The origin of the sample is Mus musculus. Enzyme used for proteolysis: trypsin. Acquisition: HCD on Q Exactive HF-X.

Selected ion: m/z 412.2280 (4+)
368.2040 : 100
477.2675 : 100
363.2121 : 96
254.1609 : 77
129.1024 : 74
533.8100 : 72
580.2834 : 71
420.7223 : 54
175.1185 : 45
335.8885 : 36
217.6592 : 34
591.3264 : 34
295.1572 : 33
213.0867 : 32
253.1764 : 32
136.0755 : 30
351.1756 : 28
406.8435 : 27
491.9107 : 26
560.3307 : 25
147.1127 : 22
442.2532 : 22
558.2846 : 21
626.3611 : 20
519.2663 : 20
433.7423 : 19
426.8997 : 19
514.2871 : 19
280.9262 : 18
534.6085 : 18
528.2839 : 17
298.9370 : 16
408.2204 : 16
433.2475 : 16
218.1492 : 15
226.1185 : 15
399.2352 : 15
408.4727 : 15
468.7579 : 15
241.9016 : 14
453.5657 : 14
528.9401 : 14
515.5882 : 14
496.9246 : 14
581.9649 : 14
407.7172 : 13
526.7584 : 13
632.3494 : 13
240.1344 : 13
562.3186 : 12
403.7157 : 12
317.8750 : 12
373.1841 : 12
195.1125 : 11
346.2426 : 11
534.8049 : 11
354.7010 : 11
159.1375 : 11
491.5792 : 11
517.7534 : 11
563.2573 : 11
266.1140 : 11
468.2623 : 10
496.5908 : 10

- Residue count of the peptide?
  Residues: 13.

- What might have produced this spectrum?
  RPNPDILDHERKR, confident

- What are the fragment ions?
  175.1185 = y1 | 363.2121 = y5²⁺ | 420.7223 = y6²⁺ | 477.2675 = y7²⁺ | 533.8100 = y8²⁺ | 591.3264 = y9²⁺ | 426.8997 = y10³⁺ | 254.1609 = b2 | 368.2040 = b3 | 580.2834 = b5 | 354.7010 = y5-NH3²⁺ | 468.2623 = y7-H2O²⁺ | 468.7579 = y7-NH3²⁺ | 351.1756 = b3-NH3 | 563.2573 = b5-NH3 | 213.0867 = int. PD

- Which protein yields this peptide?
  Serine/arginine repetitive matrix protein 2 (Srrm2, Q8BTI8), residues 52 to 64.